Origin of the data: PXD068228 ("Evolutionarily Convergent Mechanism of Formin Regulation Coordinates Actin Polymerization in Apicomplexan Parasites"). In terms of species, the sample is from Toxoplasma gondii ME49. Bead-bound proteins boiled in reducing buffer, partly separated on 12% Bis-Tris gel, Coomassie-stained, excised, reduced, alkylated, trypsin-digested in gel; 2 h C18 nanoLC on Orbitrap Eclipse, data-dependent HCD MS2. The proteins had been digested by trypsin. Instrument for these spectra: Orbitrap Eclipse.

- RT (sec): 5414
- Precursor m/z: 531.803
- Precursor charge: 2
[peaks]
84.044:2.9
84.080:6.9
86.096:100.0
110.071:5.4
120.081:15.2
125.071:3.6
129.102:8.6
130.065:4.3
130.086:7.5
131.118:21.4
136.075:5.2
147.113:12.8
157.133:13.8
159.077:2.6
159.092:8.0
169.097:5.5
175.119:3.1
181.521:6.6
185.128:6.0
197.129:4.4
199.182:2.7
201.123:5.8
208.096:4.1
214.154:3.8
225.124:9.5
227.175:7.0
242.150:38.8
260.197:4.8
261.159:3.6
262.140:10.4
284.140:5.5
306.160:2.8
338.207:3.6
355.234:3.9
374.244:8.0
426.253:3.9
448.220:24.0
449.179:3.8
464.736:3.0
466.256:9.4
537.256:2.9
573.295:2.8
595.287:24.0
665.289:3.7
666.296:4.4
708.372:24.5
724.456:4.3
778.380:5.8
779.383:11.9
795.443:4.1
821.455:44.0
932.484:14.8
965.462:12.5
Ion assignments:
147.113: y(1) +K
262.140: y(2) +D
448.220: y(3) +W
595.287: y(4) +F
708.372: y(5) +L
821.455: y(6) +I
242.150: b(2) +LQ
355.234: b(3) +I
129.102: y(1)-18
130.086: y(1)-17
932.484: y(7)-17
466.256: y(7)-18^2
225.124: b(2)-17
338.207: b(3)-17
214.154: a(2)
199.182: internal IL-28
227.175: internal IL
261.159: internal LF
374.244: internal ILF
449.179: internal FWD
84.044: Imm-Q-17
84.080: Imm-K-17
86.096: Imm-L/I
120.081: Imm-F
159.092: Imm-W
Leading candidate: LQILFWDK (99%)
Modified residues: none; Calculated mass: 1061.5910 Da; Explained intensity: 71%; Bond coverage: 6 of 7; Protein match: Nucleoporin FG repeat region protein (TGME49_313430, S8EXW7); Residues: 2355-2362; Measured neutral mass: 1061.591 Da